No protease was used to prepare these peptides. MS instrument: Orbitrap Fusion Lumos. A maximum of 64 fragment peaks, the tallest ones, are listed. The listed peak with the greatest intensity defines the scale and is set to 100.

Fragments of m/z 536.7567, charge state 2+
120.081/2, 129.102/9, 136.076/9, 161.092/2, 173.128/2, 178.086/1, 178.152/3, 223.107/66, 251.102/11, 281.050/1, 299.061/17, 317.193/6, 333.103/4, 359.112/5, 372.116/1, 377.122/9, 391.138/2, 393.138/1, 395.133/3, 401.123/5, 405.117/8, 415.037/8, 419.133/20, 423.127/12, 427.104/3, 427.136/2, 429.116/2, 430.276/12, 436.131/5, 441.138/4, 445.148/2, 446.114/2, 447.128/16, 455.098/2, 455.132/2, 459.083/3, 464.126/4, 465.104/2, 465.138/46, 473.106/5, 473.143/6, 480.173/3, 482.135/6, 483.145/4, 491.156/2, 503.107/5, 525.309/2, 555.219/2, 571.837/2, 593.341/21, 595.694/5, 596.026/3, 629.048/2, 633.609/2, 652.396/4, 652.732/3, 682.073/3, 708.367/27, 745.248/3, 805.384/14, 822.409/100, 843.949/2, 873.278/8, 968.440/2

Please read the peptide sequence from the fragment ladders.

Precursor at m/z 536.7567 and 2+, hence neutral mass 1071.499 Da.

The y ions, taken from the C-terminus, build up from water plus a proton (19.018):
y2 161.092: +142.074 = maybe A + A
y3 317.193: +156.101 = R
y4 430.276: +113.083 = L/I
y5 593.341: +163.065 = Y
y6 708.367: +115.026 = D
y7 822.409: +114.042 = N
MH+ exceeds the last y ion by 250.10, corresponding to possibly S + Y

b series, reading in from the N-terminus, initial value a proton (1.007):
b2 251.102: +250.095 = possibly S + Y
b4 480.173: +229.071 = possibly D + N

What the steps support is <gap 250.095>NDYLR<gap 142.074>; they leave the rest open. L is written for L/I.

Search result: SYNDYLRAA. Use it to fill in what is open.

- SY: calculated 250.095, observed 250.095
- AA: calculated 142.074, observed 142.074
The whole peptide comes to 1071.499 Da, against 1071.499 measured.

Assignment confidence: 0.99
Annotated peaks:
mz,ion
161.092,y2
317.193,y3
430.276,y4
593.341,y5
708.367,y6
822.409,y7
251.102,b2
480.173,b4
805.384,y7-NH3
968.440,y8-NH3
223.107,a2
393.138,int(YND)
136.076,imm. Y